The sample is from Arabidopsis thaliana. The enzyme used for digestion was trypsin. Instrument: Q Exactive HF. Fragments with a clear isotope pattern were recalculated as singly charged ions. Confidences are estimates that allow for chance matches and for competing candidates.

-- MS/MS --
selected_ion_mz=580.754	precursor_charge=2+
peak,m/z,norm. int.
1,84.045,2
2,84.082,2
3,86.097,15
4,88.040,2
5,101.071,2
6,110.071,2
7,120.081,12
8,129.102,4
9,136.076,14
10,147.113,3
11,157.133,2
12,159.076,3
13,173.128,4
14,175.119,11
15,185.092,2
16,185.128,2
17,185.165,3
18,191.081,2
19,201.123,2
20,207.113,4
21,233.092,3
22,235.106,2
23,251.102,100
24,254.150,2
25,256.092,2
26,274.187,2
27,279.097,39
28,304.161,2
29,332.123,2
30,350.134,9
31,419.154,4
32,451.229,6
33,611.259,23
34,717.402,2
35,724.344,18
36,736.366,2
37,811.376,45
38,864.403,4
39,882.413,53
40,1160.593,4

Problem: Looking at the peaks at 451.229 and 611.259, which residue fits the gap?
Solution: They sit 160.030 apart, and that matches cysteine (C) with carbamidomethylation (residue mass 160.031).

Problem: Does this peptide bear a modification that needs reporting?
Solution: Yes, carbamidomethylation on C6.

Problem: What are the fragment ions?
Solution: [(251.102, "a2+"), (882.413, "y7+"), (811.376, "y6+"), (279.097, "b2+"), (611.259, "y4+"), (724.344, "y5+"), (86.097, "imm. L/I"), (136.076, "imm. Y"), (120.081, "imm. F"), (175.119, "y1+"), (350.134, "b3+"), (451.229, "y3+"), (864.403, "y7-H2O+"), (419.154, "b4-H2O+"), (207.113, "int YA-CO"), (173.128, "int SL-CO"), (159.076, "int AS"), (235.106, "int YA"), (201.123, "int SL"), (332.123, "b3-H2O+"), (88.040, "a1+"), (84.045, "imm. E-H2O"), (304.161, "y2+")]

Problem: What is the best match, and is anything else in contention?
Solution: DYASLC[Carbamidomethyl]FER - 0.99